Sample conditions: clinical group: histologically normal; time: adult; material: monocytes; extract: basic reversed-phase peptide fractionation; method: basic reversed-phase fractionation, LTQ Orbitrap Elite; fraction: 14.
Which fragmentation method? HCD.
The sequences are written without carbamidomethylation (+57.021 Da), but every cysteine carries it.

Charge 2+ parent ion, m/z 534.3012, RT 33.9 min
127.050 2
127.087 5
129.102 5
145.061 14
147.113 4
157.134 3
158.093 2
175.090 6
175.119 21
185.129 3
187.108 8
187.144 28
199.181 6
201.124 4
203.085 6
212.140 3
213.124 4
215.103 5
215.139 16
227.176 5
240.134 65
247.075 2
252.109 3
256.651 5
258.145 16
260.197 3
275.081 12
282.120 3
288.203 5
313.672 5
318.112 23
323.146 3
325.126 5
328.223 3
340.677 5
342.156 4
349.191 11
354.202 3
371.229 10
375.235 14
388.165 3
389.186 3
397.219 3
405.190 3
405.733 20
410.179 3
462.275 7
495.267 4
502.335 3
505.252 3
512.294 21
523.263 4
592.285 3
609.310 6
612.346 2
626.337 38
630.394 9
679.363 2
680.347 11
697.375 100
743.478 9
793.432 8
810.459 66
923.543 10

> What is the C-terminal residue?
Arginine (R).

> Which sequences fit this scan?
[+43.0058]-TLLANHSLR [confident]

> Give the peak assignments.
m/z 175.119: y(1)
m/z 288.203: y(2)
m/z 375.235: y(3)
m/z 512.294: y(4)
m/z 256.651: y(4)(2+)
m/z 626.337: y(5)
m/z 313.672: y(5)(2+)
m/z 697.375: y(6)
m/z 349.191: y(6)(2+)
m/z 810.459: y(7)
m/z 405.733: y(7)(2+)
m/z 923.543: y(8)
m/z 462.275: y(8)(2+)
m/z 145.061: b(1)
m/z 258.145: b(2)
m/z 371.229: b(3)
m/z 158.093: y(1)-NH3
m/z 495.267: y(4)-NH3
m/z 609.310: y(5)-NH3
m/z 679.363: y(6)-H2O
m/z 680.347: y(6)-NH3
m/z 340.677: y(6)-NH3(2+)
m/z 793.432: y(7)-NH3
m/z 397.219: y(7)-NH3(2+)
m/z 240.134: b(2)-H2O
m/z 157.134: internal-LA-CO
m/z 185.129: internal-LA
m/z 199.181: internal-LL-CO
m/z 201.124: internal-SL
m/z 227.176: internal-LL
m/z 252.109: internal-NH
m/z 323.146: internal-ANH
m/z 410.179: internal-ANHS

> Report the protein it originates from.
Ribonuclease inhibitor (RNH1, P13489), residues 393 to 401.

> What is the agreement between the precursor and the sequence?
The error is -0.5 ppm, given a calculated m/z of 534.3014.

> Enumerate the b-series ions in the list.
b1, b2 and b3.